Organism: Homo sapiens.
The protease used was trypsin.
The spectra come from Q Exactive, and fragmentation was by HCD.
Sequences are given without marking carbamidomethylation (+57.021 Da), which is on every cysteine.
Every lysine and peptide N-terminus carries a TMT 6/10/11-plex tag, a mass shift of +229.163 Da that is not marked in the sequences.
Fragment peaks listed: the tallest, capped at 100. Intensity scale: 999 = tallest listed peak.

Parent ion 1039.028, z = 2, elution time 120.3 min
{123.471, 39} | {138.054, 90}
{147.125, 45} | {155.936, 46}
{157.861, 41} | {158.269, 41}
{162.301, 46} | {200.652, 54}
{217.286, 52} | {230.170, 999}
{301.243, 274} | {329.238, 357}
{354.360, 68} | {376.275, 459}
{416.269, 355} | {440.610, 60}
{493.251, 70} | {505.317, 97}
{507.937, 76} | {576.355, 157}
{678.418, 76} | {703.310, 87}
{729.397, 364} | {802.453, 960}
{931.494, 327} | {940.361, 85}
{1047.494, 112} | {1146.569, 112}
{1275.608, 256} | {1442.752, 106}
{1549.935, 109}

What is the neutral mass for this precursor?
2076.041 Da, calculated as (m/z − 1.00728) × 2.

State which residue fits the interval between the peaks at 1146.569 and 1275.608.
The interval measures 129.039 and matches glutamate (E), residue mass 129.043.

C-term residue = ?
K, that is, lysine.

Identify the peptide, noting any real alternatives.
VSPTDCSAVEPEAEK (confidence 99%)

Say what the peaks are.
intact tag 230.17 | a1+ 301.24 | b1+ 329.24 | y1+ 376.28 | b2+ 416.27 | y2+ 505.32 | y3+ 576.36 | b5+ 729.40 | y5+ 802.45 | y6+ 931.49 | b8+ 1047.49 | b9+ 1146.57 | b10+ 1275.61